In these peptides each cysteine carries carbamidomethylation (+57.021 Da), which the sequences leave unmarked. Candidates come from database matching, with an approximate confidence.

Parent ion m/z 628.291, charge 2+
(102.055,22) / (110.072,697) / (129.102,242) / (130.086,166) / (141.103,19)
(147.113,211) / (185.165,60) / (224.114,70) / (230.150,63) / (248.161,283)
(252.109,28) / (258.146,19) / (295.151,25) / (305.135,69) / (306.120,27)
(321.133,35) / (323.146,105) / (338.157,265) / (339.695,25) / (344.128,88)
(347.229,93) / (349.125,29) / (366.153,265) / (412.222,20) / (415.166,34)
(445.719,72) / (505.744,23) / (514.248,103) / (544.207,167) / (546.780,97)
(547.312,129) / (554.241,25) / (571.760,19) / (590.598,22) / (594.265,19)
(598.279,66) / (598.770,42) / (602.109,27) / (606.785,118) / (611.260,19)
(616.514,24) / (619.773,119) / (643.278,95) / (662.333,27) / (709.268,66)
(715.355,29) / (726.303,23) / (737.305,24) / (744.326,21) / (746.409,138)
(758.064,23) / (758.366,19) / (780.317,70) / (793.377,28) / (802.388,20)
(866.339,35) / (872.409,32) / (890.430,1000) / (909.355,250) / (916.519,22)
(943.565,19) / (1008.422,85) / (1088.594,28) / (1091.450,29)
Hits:
* (carb)-ANHPMDAEVTK: confident, 99%
Elemental formula: C51H82N16O19S; Calculated mass: 1254.5663 Da; Bond coverage: 9 of 10; Precursor neutral mass: 1254.567 Da
Fragment matches: 102.055 = immonium E, 110.072 = immonium H, 129.102 = y1-H2O, 130.086 = y1-NH3, 147.113 = y1, 224.114 = int. NH-CO, 230.150 = y2-H2O, 248.161 = y2, 252.109 = int. NH, 338.157 = a3, 344.128 = int. PMD, 347.229 = y3, 349.125 = b3-NH3, 366.153 = b3, 415.166 = int. PMDA, 445.719 = y8++, 514.248 = y9++, 544.207 = int. PMDAE, 547.312 = y5, 619.773 = precursor-NH3++, 643.278 = int. PMDAEV, 662.333 = y6, 709.268 = b6, 780.317 = b7, 793.377 = y7, 890.430 = y8, 909.355 = b8, 1008.422 = b9, 1091.450 = b10-H2O

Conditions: The specimen is from Homo sapiens. Sample conditions: strain: U2OS; treatment: hydroxyurea; time: 2 h; extract: His10-SUMO-2 conjugate purification (denaturing). enzyme=trypsin. The method of fragmentation was HCD.